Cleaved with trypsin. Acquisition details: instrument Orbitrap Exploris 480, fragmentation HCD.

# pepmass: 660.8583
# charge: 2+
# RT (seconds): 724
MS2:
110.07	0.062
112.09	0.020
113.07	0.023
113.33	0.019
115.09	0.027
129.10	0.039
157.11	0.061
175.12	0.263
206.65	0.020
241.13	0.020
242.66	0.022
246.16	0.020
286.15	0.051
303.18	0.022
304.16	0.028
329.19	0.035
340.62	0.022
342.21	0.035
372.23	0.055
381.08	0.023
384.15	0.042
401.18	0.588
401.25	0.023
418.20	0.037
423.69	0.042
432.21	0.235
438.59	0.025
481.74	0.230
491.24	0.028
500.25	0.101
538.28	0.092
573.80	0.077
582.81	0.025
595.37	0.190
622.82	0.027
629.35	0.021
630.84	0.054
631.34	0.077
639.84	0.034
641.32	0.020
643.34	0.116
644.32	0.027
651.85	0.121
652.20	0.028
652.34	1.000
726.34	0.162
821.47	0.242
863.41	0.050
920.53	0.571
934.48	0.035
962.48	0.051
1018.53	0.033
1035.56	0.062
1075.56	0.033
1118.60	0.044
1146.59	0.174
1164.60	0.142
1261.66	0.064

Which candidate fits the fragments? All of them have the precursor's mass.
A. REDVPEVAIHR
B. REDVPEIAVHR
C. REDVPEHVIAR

REDVPEHVIAR, option C.

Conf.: confident
Ion assignments: 110.07 (imm H), 112.09 (imm R-NH3), 157.11 (y1-H2O+), 175.12 (y1+), 246.16 (y2+), 286.15 (b2+), 342.21 (y3-NH3+), 384.15 (b3-NH3+), 401.18 (b3+), 423.69 (b7-NH3++), 432.21 (b7++), 481.74 (b8++), 500.25 (b4+), 538.28 (b9++), 573.80 (b10++), 582.81 (y10++), 595.37 (y5+), 651.85 (precursor-H2O++), 652.34 (precursor-NH3++), 726.34 (b6+), 821.47 (y7+), 863.41 (b7+), 920.53 (y8+), 934.48 (a8+), 962.48 (b8+), 1018.53 (y9-NH3+), 1035.56 (y9+), 1075.56 (b9+), 1118.60 (a10+), 1146.59 (b10+), 1164.60 (y10+)